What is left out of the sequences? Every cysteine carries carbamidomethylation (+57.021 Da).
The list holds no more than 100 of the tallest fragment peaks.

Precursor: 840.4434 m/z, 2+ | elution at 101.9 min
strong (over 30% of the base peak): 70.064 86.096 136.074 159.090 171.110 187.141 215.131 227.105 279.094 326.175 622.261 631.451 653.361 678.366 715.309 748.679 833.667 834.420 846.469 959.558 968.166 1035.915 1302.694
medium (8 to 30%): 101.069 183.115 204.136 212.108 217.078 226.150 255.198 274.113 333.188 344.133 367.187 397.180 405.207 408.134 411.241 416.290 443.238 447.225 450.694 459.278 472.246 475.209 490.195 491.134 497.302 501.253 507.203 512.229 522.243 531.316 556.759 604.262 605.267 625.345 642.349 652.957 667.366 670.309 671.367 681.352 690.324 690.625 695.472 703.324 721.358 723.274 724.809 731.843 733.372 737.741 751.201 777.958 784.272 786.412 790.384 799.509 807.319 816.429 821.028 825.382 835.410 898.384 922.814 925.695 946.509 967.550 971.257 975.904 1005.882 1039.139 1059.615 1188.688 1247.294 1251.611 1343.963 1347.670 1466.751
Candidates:
#1 TLYDEVIPAFDVLGK: 90%
Formula: C79H122N16O24
Monoisotopic mass: 1678.8818 Da
Error: -5.7 ppm
Share of listed intensity explained: 27%
Order not fixed by the main ion series: T1-L2, D4-E5, P8-F10, V12-L13, G14-K15
Identified fragments: 204.136 = y2, 416.290 = y4, 531.316 = y5, 846.469 = y8, 959.558 = y9, 1302.694 = y12, 733.372 = y13 2+, 622.261 = b5, 834.420 = b7, 475.209 = b4-H2O, 604.262 = b5-H2O, 703.324 = b6-H2O, 816.429 = b7-H2O, 187.141 = a2, 70.064 = P immonium, 86.096 = L/I immonium, 136.074 = Y immonium

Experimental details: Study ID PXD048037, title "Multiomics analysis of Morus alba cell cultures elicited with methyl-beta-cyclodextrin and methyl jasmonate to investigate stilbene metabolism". The sample comes from Morus alba. Experimental condition: material: suspension culture cells; extract: total protein, phenol extraction, tryptic digest. The proteins had been digested by trypsin. Measured on 6550 iFunnel Q-TOF LC/MS (CID).